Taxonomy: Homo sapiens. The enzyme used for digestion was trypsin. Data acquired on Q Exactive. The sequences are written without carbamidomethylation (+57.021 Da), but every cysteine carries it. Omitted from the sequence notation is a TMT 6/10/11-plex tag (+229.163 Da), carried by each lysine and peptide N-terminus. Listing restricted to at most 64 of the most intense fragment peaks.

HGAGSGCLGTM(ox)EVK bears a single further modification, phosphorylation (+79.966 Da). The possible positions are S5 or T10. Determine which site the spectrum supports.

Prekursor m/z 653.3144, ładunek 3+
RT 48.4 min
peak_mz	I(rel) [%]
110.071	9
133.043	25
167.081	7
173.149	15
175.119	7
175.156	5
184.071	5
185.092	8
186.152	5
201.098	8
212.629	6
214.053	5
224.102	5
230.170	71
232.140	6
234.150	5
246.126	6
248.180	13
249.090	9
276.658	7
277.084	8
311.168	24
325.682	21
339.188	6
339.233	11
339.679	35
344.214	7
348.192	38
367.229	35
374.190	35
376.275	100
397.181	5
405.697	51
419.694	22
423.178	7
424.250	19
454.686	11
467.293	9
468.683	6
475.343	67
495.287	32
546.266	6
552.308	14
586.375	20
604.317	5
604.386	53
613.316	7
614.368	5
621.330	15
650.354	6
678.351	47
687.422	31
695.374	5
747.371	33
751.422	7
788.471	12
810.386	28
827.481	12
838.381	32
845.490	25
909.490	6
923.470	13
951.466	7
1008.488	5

It is S5, and not T10, that fits b7++ at 468.683 and y6 at 909.490. The residue carrying it is S5: HGAGS(ph)GCLGTM(ox)EVK.

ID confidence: very strong
Explained peaks:
imm. H	110.071
imm. C(cam)	133.043
b2++	212.629
cleaved tag	230.170
internal-TM(ox)	249.090
b4++	276.658
internal-M(ox)E	277.084
b5-H3PO4++	311.168
a1	339.233
b6-H3PO4++	339.679
b1	367.229
y1	376.275
b7-H3PO4++	419.694
b2	424.250
a3	467.293
b7++	468.683
y2	475.343
b3	495.287
b4	552.308
y3-H2O	586.375
y3	604.386
b5-H3PO4	621.330
b6-H3PO4	678.351
y4-CH4SO	687.422
y13-H3PO4++	747.371
y4	751.422
y5-CH4SO	788.471
b7-H3PO4	838.381
y6-CH4SO	845.490
y6	909.490
b8-H3PO4	951.466
b9-H3PO4	1008.488